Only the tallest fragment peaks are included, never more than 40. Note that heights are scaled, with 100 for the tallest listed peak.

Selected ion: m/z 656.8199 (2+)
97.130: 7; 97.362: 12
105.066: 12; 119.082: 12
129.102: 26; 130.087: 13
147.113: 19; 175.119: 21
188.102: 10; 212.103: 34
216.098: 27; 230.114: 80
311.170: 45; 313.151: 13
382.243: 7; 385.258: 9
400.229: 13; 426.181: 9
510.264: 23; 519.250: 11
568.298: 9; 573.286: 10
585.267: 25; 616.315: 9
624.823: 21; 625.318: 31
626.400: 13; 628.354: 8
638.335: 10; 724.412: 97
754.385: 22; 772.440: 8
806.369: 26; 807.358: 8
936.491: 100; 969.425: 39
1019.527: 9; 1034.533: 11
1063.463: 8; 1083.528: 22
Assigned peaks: y1 +R at 175.119; y3 +PI at 385.258; y6 +PQN at 724.412; y8 +PD at 936.491; y9 +M(ox) at 1083.528; b2 +TQ at 230.114; y9-CH4SO at 1019.527; b2-H2O at 212.103; b3-CH4SO at 313.151; prec-CH4SO²⁺ at 624.823
Top candidate: TQM(ox)PDPQNPIR
ID confidence: confident
Error: +0.8 ppm | Bond coverage: 5 of 10 | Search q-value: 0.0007 | Order not shown by the fragments: T1-Q2, P4-D5, P6-N8, P9-I10

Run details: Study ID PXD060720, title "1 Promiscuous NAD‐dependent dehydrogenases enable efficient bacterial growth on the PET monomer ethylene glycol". The material is from Paracoccus denitrificans SD1. Conditions of this sample: material: cells. Proteolysis: trypsin. The fragmentation method was HCD, and the measurements were made on Orbitrap Exploris 480.